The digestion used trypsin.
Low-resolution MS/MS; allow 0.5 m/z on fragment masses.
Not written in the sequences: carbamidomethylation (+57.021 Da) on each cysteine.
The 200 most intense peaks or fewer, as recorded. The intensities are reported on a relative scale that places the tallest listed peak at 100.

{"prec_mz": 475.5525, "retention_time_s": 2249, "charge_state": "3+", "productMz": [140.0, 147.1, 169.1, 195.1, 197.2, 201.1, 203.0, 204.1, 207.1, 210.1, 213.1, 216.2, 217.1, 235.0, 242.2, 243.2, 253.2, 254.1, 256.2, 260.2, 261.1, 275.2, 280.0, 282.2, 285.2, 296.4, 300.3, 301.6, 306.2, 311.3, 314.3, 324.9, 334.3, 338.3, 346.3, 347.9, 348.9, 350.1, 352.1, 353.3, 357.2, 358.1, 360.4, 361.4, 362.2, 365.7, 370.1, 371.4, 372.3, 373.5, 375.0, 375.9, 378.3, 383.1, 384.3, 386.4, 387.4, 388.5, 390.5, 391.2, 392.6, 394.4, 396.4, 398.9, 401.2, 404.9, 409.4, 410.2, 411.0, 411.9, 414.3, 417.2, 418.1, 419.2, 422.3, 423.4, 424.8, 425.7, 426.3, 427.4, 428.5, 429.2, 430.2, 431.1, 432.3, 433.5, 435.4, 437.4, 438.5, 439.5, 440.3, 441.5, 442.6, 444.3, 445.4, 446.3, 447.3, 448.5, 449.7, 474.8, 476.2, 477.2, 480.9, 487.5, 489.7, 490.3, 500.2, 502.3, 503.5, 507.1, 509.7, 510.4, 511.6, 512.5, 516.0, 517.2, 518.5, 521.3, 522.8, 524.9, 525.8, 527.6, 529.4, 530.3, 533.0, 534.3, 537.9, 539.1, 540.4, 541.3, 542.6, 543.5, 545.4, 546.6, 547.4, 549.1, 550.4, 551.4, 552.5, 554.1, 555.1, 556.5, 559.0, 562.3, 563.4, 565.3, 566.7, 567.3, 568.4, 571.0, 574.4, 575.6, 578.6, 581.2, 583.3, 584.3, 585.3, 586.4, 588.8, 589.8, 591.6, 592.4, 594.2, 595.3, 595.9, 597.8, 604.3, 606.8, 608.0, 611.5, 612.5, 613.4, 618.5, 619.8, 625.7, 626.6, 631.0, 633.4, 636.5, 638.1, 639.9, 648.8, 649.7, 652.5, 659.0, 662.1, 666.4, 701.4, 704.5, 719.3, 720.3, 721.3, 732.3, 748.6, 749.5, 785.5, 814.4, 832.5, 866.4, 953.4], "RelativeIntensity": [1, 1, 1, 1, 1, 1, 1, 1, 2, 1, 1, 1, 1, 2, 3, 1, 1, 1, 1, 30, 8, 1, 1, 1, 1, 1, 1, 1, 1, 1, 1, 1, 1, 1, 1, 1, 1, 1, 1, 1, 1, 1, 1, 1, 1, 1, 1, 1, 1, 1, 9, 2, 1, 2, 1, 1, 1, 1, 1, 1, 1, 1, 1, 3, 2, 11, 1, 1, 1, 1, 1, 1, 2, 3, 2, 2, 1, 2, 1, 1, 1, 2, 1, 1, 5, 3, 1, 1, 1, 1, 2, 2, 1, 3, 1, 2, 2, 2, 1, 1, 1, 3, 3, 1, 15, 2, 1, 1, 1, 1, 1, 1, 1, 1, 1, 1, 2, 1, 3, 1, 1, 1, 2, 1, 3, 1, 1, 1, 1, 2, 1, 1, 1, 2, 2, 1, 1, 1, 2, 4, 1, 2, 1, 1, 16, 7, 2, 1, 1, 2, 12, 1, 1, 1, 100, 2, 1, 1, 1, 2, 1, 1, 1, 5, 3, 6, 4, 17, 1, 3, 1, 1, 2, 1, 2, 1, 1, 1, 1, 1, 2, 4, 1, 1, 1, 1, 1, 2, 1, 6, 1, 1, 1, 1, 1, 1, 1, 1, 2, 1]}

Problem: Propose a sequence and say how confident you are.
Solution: (pyro)-QTSFDDHHVDIK
Confidence: 99%

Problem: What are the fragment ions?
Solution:
242.2	y2-18
260.2	y2
375.0	y6^2 or y3
404.9	y10^3
429.2	b4-18
432.3	y7^2
489.7	y8^2
563.4	y9^2
574.4	b10-18^2
583.3	b10^2
606.8	y10^2
611.5	y5
612.5	y5 iso1
639.9	b11^2

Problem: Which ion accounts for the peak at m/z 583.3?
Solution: The peak at m/z 583.3 is b10^2: the first 10 residues (QTSFDDHHVD), charge 2+.

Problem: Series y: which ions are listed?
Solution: y2, y5, y7, y8, y9 and y10.

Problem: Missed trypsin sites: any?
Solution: None.